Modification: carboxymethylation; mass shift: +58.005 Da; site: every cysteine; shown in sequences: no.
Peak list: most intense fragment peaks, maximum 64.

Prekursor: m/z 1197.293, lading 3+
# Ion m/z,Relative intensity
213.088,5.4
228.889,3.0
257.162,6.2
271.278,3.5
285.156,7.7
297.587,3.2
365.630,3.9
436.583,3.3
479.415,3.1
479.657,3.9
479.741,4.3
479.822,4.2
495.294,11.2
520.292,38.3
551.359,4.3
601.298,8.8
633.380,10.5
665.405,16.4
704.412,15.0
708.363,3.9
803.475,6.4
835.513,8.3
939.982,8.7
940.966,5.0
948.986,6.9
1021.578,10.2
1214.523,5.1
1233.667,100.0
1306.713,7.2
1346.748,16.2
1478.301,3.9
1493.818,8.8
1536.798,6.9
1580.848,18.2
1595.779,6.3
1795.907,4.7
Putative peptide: GGAVPIGIGIGN(deam)ADITEMQTISFIPDFAVAIPTFR - 0.80
Fragment annotation: 213.09 is internal PD | 257.16 is a4 | 285.16 is b4 | 495.29 is b6 | 520.29 is y4 | 551.36 is internal PIGIGI | 601.30 is internal PDFAVA | 633.38 is y5 | 665.41 is b8 | 704.41 is y6 | 803.48 is y7 | 835.51 is b10 | 1021.58 is y9 | 1233.67 is y11 | 1306.71 is b15 | 1346.75 is y12 | 1493.82 is y13 | 1536.80 is b17 | 1580.85 is y14 | 1795.91 is b19

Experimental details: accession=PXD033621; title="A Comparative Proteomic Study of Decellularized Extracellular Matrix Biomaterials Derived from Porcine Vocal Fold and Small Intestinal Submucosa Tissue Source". This one is from Sus scrofa. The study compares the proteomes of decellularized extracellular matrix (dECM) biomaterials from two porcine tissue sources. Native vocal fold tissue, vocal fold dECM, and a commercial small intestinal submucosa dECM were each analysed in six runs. Conditions of this sample: material: vocal fold; treatment: decellularized. Protein digestion was performed with trypsin. MS used: Orbitrap Fusion.